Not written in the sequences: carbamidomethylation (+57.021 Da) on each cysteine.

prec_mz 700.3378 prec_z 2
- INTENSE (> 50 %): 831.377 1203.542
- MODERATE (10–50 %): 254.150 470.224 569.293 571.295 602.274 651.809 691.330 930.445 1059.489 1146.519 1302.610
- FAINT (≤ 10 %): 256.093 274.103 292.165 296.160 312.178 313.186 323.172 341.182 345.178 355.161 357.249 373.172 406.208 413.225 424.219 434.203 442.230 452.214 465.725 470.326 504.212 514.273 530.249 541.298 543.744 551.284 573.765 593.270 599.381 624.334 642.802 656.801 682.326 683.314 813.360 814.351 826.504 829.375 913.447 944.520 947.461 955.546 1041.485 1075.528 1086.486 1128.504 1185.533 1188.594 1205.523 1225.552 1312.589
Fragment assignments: {"312.178": "y2", "413.225": "y3", "514.273": "y4", "571.295": "y5", "831.377": "y7", "930.445": "y8", "465.725": "y8++", "1059.489": "y9", "530.249": "y9++", "1146.519": "y10", "573.765": "y10++", "1203.542": "y11", "602.274": "y11++", "1302.610": "y12", "651.809": "y12++", "254.150": "b3", "341.182": "b4", "470.224": "b5", "569.293": "b6", "829.375": "b8", "1225.552": "b12", "683.314": "y6-NH3", "813.360": "y7-H2O", "814.351": "y7-NH3", "1041.485": "y9-H2O", "1128.504": "y10-H2O", "1185.533": "y11-H2O", "593.270": "y11-H2O++", "642.802": "y12-H2O++", "323.172": "b4-H2O", "452.214": "b5-H2O", "551.284": "b6-H2O", "682.326": "b7-H2O", "313.186": "a4", "442.230": "a5", "541.298": "a6", "691.330": "prec-H2O++", "256.093": "int. GSE-H2O", "274.103": "int. GSE", "373.172": "int. VGSE"}
ID: PVGSEVMEGTTHR 99%
Chemical formula: C57H94N18O21S | Calculated monoisotopic mass: 1398.6562 Da | Precursor error: +3.5 ppm | Explained intensity: 90% | Backbone bonds with an ion: 11 of 12 | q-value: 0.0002 | Source protein: Serine aminopeptidase S33 domain-containing protein (MXAN_3284, Q1D790) | Protein's organism: Myxococcus xanthus | Neutral mass: 1398.661 Da | Cleavage: one end was not made by the enzyme

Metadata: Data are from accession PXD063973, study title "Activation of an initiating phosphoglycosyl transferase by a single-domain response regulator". The sample was obtained from Myxococcus xanthus DK 1622. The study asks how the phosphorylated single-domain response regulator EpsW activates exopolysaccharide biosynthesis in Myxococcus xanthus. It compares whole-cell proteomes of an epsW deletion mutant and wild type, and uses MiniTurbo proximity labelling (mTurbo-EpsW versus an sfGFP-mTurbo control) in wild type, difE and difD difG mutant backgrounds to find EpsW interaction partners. Recorded for this sample: strain: DK1622 background; material: cells. Digestion protease: trypsin. Run on Orbitrap Exploris 480, fragmented with HCD.